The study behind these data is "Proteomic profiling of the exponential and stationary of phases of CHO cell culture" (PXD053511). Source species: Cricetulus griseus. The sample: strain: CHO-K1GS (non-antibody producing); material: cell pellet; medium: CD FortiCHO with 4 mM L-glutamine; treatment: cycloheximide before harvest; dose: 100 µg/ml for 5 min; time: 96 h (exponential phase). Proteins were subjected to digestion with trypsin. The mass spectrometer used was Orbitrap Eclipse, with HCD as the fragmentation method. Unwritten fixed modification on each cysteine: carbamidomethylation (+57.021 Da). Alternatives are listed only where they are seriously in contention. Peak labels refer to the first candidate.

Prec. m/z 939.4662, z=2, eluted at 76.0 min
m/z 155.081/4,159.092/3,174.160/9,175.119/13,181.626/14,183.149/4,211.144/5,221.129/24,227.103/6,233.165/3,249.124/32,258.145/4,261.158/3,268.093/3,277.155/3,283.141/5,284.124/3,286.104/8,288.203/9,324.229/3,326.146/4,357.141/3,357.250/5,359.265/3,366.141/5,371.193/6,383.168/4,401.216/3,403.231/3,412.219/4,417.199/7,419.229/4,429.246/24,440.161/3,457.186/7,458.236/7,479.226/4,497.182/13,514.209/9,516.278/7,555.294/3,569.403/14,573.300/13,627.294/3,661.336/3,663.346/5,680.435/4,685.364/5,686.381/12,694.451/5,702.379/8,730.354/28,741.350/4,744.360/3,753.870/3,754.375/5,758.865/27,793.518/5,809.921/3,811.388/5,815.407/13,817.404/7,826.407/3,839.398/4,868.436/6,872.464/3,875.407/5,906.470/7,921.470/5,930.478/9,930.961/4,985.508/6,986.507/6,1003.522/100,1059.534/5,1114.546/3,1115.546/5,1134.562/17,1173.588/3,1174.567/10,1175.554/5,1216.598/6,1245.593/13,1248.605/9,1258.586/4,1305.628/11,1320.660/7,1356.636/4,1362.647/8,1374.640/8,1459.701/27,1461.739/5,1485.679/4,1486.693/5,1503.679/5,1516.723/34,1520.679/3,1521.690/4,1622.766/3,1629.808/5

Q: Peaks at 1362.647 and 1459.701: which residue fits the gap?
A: Gap of 97.054 observed, consistent with residue mass 97.053 for proline (P).

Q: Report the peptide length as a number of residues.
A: It has 18 residues.

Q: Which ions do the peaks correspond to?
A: y4 (417.199); y6 (686.381); y8 (906.470); y9 (1003.522); y10 (1134.562); y11 (1248.605); y13 (1362.647); y14 (1459.701); y14(2+) (730.354); y15 (1516.723); y15(2+) (758.865); y16 (1629.808); y16(2+) (815.407); b2 (249.124); b4 (419.229); b5 (516.278); b6 (573.300); b9 (875.407); b13 (1305.628); b14 (1461.739); y9-18 (985.508); b4-18 (401.216); b6-18 (555.294); a2 (221.129); precursor-17(2+) (930.961); GP internal (155.081); PE internal (227.103); FI-28 internal (233.165); FI internal (261.158); YL internal (277.155); PGGN internal (326.146); PGGNM internal (457.186); y9-18+i (986.507)

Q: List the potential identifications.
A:
* TFIGPGGNMPGYLRPETA, probability 99%

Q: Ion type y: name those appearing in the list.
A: y4, y6, y8, y9, y10, y11, y13, y14, y15 and y16.

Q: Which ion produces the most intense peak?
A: At m/z 1003.522: y9, corresponding to the last 9 residues (PGYLRPETA), charge 1+.

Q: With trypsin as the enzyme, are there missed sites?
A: It has none.